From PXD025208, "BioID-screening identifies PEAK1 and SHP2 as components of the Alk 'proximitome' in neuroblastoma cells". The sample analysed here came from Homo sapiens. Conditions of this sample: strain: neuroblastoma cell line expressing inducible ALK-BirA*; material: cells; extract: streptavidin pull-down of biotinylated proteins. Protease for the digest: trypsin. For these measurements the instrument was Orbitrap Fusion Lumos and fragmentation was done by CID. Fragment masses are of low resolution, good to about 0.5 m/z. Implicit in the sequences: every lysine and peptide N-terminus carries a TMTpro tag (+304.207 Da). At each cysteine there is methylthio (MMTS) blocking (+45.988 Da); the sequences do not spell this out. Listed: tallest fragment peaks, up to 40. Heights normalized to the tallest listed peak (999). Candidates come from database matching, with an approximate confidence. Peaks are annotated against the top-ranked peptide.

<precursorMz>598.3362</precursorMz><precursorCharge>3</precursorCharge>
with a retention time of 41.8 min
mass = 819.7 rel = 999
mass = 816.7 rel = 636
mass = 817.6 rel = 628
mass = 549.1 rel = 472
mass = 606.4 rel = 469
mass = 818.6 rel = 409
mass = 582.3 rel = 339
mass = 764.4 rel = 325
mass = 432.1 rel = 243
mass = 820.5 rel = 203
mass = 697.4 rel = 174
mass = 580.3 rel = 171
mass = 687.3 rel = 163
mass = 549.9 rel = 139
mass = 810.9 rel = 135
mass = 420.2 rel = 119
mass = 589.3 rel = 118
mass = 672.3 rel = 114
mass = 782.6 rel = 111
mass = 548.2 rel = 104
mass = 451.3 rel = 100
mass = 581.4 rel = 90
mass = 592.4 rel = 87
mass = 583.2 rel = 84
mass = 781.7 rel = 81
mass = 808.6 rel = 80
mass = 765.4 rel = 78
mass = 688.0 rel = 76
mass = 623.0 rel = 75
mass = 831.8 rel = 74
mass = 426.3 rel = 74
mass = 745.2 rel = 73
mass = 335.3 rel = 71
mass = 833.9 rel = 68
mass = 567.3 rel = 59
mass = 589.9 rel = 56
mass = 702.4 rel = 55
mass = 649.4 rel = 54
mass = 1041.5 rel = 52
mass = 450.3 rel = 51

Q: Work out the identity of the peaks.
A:
m/z 451.3: y1
m/z 582.3: y2
m/z 697.4: y3
m/z 623.0: y5++
m/z 687.3: y6++
m/z 420.2: b1
m/z 549.1: b4++
m/z 606.4: b5++
m/z 672.3: b6++
m/z 592.4: parent-H2O+++
m/z 583.2: y2 isotope

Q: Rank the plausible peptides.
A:
1) DEKDDMK - 0.98

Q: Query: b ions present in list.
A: b1, b4, b5 and b6.

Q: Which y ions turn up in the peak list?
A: y1, y2, y3, y5 and y6.

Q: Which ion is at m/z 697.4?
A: m/z: 697.4 | Ion: y3 | Description: the last 3 residues (DMK), charge 1+

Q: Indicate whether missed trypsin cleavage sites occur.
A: After K3; 1 in total.